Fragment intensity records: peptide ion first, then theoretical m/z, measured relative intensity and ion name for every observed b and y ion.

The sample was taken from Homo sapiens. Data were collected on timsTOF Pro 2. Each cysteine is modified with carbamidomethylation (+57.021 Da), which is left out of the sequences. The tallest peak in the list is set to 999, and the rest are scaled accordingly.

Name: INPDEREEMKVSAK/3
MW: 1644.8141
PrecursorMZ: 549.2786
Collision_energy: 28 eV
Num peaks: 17
218.150 250 y(2)
266.676 184 y(5)++
305.182 301 y(3)
396.718 112 y(7)++
404.250 224 y(4)
532.345 125 y(5)
539.290 69 y(9)++
557.745 69 b(9)++
603.811 999 y(10)++
661.324 280 y(11)++
663.386 112 y(6)
709.851 559 y(12)++
766.872 213 y(13)++
792.428 32 y(7)
921.471 59 y(8)
1114.483 61 b(9)
1206.615 75 y(10)

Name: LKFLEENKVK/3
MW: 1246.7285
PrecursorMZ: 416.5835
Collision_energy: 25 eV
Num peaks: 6
389.255 237 b(3)
567.830 999 y(9)++
617.362 219 y(5)
746.404 140 y(6)
859.488 430 y(7)
1006.557 96 y(8)

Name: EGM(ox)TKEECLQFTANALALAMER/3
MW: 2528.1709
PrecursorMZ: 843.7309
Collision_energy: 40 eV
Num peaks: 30
334.107 279 b(3)
435.202 143 y(3)
491.186 999 b(8)++
494.766 397 y(9)++
506.239 552 y(4)
547.728 422 b(9)++
611.758 62 b(10)++
619.323 509 y(5)
685.292 149 b(11)++
690.360 658 y(6)
692.292 527 b(6)
735.816 230 b(12)++
771.334 639 b(13)++
803.444 732 y(7)
821.335 143 b(7)
863.874 136 b(15)++
874.482 335 y(8)
920.416 298 b(16)++
955.935 310 b(17)++
981.365 211 b(8)
988.524 465 y(9)
1012.477 155 b(18)++
1059.562 136 y(10)
1094.449 236 b(9)
1160.609 168 y(11)
1222.508 130 b(10)
1307.678 230 y(12)
1369.576 136 b(11)
1435.736 81 y(13)
1541.661 161 b(13)

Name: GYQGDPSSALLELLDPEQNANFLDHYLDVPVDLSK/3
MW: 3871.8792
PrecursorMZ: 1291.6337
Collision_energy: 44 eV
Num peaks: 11
406.172 394 b(4)
521.199 333 b(5)
658.377 818 y(6)
1044.523 999 y(18)++
1157.571 166 y(20)++
1215.085 348 y(21)++
1218.564 197 b(12)
1328.169 151 y(23)++
1392.690 726 y(24)++
1505.774 151 y(26)++
1559.759 651 b(15)

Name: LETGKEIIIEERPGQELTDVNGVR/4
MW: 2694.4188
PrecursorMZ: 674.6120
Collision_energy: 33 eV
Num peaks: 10
331.209 736 y(3)
445.252 305 y(4)
529.298 347 b(5)
544.320 666 y(5)
658.341 319 b(6)
659.347 999 y(6)
785.403 749 y(14)++
884.509 305 b(8)
911.981 486 b(16)++
1084.071 569 y(19)++

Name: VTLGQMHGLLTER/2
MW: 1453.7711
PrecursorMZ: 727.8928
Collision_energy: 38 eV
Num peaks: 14
371.229 999 b(4)
405.209 808 y(3)
518.293 338 y(4)
630.328 735 b(6)
631.377 896 y(5)
688.399 309 y(6)
767.387 323 b(7)
825.458 162 y(7)
937.492 191 b(9)
956.498 323 y(8)
1050.576 749 b(10)
1141.578 955 y(10)
1254.662 323 y(11)
1280.667 558 b(12)